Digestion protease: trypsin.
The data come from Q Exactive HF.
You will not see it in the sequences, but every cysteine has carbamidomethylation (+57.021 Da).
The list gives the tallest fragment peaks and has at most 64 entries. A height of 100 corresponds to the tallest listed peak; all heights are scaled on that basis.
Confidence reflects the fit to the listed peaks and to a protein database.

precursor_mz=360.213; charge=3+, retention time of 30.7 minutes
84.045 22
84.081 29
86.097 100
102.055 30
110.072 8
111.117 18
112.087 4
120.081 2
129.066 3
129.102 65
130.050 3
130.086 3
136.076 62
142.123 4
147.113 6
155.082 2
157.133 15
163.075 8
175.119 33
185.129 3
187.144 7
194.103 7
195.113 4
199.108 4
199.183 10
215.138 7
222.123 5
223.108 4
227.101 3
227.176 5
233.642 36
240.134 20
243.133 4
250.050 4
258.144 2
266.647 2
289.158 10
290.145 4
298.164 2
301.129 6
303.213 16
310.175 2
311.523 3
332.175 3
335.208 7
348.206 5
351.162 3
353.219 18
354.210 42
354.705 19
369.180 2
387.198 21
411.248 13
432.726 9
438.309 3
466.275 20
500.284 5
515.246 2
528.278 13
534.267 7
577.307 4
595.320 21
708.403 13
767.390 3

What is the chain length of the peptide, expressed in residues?
Peptide length = 8 residues.

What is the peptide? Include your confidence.
EKILEYKR
Estimated probability: 99%

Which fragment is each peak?
84.045: immonium E-H2O
84.081: immonium K-NH3
86.097: immonium L/I
102.055: a1
112.087: immonium R-NH3
136.076: immonium Y
175.119: y1
215.138: LE-CO internal
227.176: IL internal
233.642: y3^2
240.134: b2-H2O
243.133: LE internal
258.144: b2
289.158: y4-H2O^2
298.164: y4^2
303.213: y2
353.219: b3-H2O
354.210: parent-H2O^3
354.705: y5^2
411.248: y6^2
466.275: y3
577.307: y4-H2O
595.320: y4
708.403: y5